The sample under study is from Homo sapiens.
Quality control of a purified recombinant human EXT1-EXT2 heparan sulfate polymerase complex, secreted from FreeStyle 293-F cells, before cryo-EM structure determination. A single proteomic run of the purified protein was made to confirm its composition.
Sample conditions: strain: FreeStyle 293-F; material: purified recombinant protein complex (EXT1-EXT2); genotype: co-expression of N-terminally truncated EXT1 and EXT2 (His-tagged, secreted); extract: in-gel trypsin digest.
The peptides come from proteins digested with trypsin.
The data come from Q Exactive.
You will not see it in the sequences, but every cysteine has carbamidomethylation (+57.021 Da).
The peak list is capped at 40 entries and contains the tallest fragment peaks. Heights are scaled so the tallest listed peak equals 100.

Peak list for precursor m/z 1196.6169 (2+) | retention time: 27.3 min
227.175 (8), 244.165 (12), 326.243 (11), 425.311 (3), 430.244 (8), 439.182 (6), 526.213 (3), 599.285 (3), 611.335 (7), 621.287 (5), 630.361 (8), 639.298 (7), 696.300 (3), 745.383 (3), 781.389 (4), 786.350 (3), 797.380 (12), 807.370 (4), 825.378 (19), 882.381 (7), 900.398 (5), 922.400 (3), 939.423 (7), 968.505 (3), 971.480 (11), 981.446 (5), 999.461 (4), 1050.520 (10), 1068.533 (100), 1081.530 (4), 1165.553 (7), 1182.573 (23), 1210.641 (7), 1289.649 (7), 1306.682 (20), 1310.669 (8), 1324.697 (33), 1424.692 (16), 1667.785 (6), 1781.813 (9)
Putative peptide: LLVVWNN[Deamidated]QNKNPPEDSLWPK, 60% or LLVVWNNQ[Deamidated]NKNPPEDSLWPK, 25% or LLVVWN[Deamidated]NQNKNPPEDSLWPK, 10% or LLVVWNNQN[Deamidated]KNPPEDSLWPK, 10%
The fragments leave the site open.
Protein: Exostosin-2 (EXT2, Q93063)
Measured neutral mass: 2391.219 Da
Annotation (top candidate):
1068.533 → y9
1324.697 → b11
1182.573 → y10
1306.682 → b11-H2O
244.165 → y2
971.480 → y8
326.243 → b3
1050.520 → y9-H2O
1310.669 → y11
630.361 → y5
430.244 → y3
227.175 → b2
639.298 → internal PPEDSL
1165.553 → y10-NH3
1210.641 → b10
439.182 → internal PPED
1667.785 → y14
526.213 → internal PPEDS
425.311 → b4
968.505 → b8
745.383 → y6